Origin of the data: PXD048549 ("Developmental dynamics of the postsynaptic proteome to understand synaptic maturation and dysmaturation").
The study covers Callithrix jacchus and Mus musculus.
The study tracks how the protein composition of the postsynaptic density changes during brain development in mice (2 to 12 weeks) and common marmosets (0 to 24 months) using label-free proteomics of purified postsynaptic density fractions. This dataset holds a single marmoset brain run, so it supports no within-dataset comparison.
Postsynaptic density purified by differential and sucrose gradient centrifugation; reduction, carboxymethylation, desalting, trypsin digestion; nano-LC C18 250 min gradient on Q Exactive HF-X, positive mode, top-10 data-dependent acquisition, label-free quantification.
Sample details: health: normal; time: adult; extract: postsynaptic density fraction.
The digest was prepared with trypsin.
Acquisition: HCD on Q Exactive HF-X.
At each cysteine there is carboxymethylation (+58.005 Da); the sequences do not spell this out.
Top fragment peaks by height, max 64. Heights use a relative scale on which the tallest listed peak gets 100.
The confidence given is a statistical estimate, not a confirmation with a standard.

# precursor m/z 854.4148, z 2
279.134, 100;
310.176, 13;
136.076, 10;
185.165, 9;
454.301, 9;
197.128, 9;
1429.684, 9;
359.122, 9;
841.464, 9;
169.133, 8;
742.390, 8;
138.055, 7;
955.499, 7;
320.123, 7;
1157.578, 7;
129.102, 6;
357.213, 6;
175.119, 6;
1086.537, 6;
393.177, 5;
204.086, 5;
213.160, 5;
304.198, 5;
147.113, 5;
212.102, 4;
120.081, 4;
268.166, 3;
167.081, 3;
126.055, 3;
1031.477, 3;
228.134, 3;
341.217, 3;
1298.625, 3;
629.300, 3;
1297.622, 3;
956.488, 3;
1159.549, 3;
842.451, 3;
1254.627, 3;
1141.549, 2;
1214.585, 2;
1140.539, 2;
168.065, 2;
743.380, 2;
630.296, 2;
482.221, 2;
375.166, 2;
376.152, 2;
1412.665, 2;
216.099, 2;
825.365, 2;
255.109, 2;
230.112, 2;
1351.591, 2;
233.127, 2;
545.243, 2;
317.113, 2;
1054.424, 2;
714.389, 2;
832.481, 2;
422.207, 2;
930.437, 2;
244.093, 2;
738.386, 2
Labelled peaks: y2 (279.134); y3 (393.177); b2 (213.160); b3 (341.217); b6 (742.390); b7 (841.464); b8 (955.499); b9 (1086.537); b10 (1157.578); b11 (1214.585); b13 (1429.684); y3-H2O (375.166); y3-NH3 (376.152); b10-NH3 (1140.539); b12-H2O (1297.622); b12-NH3 (1298.625); b13-NH3 (1412.665); a2 (185.165); a6 (714.389); NP internal (212.102); TN internal (216.099); VQ internal (228.134); QT internal (230.112); HVNM internal (482.221); immonium Y (136.076); b10-NH3 M+1 (1141.549)
Match: IVQTYHVNMAGTNPY (confidence 99%)
PTMs: none
Chemical formula: C76H114N20O23S
Monoisotopic mass: 1706.8086 Da
Cleavage: one end was not made by the enzyme